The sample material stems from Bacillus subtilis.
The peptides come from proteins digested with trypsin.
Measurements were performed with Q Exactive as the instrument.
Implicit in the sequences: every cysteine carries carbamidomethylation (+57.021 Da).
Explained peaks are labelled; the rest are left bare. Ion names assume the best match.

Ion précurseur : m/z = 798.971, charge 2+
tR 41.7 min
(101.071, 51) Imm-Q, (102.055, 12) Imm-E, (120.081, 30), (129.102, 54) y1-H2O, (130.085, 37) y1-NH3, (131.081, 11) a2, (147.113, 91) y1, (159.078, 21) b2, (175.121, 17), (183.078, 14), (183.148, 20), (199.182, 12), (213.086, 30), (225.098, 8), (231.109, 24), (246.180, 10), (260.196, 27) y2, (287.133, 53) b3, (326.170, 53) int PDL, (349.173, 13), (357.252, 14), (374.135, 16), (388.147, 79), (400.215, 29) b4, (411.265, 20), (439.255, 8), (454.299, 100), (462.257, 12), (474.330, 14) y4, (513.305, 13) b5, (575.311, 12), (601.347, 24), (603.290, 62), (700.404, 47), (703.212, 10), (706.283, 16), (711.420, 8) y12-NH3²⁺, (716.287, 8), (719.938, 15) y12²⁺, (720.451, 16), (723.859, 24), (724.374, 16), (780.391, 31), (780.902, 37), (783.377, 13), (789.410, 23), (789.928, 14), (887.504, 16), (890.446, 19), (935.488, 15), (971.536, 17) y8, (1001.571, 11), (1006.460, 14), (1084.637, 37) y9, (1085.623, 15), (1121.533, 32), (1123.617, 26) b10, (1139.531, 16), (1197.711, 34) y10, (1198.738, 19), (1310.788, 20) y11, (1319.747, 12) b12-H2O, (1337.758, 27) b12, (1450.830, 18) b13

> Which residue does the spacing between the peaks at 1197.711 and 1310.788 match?
Peak-to-peak difference 113.077; matches leucine or isoleucine (L/I), residue mass 113.084.

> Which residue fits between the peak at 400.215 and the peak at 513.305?
Gap: 113.090 | Match: leucine or isoleucine (L/I) | Residue mass: 113.084

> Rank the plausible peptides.
SAQLLIERPDLTIK
Match confidence: 99%

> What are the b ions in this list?
b2, b3, b4, b5, b10, b12 and b13.

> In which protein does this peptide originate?
Porphobilinogen deaminase (hemC, P16616), residues 132 to 145.